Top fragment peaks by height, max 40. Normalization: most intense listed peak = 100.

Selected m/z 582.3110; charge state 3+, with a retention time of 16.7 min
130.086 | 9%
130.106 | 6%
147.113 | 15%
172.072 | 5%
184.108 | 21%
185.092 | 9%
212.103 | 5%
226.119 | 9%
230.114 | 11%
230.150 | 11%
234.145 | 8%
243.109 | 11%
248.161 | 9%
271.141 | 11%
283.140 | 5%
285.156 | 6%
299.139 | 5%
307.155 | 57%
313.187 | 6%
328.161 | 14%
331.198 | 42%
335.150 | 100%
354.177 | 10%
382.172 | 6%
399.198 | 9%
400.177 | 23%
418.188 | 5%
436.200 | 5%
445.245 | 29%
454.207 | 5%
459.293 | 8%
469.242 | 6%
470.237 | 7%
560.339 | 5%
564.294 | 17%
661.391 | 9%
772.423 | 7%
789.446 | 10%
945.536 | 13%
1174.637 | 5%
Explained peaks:
- 147.113: y1 +K
- 234.145: y2 +S
- 331.198: y3 +P
- 459.293: y4 +K
- 230.150: y4(2+)
- 560.339: y5 +T
- 661.391: y6 +T
- 789.446: y7 +Q
- 945.536: y9 +GV
- 1174.637: y11 +TQ
- 271.141: b2 +(cam)-VN
- 328.161: b3 +G
- 399.198: b4 +A
- 470.237: b5 +A
- 130.086: y1-17
- 313.187: y3-18
- 772.423: y7-17
- 382.172: b4-17
- 243.109: int. NGA
- 285.156: int. QGV
Peptide matches:
  (cam)-VNGAATTQGVQTTKPSK, probability 75%
Neutral mass: 1743.911 Da

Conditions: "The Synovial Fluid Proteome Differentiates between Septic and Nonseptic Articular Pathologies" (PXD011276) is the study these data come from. This sample is of Equus caballus origin. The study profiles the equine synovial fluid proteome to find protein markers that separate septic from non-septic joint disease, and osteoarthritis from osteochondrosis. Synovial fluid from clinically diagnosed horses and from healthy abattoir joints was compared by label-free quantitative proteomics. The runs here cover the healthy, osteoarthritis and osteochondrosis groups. Recorded for this sample: material: synovial fluid; health: osteochondrosis; extract: ProteoMiner low-abundance protein enrichment, on-bead tryptic digest. The protease used was trypsin. Mass spectrometer: Q Exactive.